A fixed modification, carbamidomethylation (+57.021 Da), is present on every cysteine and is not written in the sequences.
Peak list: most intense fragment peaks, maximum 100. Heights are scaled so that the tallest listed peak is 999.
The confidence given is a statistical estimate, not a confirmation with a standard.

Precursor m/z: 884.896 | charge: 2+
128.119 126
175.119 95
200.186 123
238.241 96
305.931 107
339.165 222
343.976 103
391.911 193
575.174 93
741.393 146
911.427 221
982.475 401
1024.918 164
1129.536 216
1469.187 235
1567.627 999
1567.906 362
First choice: [-17.0265]-QVQGDEFATIEDFMR (90%)
Chemical formula: C77H113N19O27S | Calculated monoisotopic mass: 1767.7774 Da | Explained intensity: 19% | Cleavages seen: 4 of 14 | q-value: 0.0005 | Protein match: Vacuolar protein sorting-associated protein 28 homolog (A0A3Q0KH76) | Residues: 70-84 | Taxon: Schistosoma mansoni | Precursor neutral mass: 1767.777 Da | Stretches of unproven order: Q1-Q3, G4-E6, F7-A8, T9-M14
Assigned peaks: {"y1": 175.119, "b3": 339.165, "y7": 911.427, "y9": 1129.536}

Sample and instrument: Sample origin: Schistosoma mansoni. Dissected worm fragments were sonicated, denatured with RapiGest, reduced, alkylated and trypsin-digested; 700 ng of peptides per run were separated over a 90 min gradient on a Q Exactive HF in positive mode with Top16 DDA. Experimental condition: material: esophageal fragment of adult worm; time: adult, 45 days after mouse infection. The sample was digested using trypsin. Source instrument: Q Exactive HF.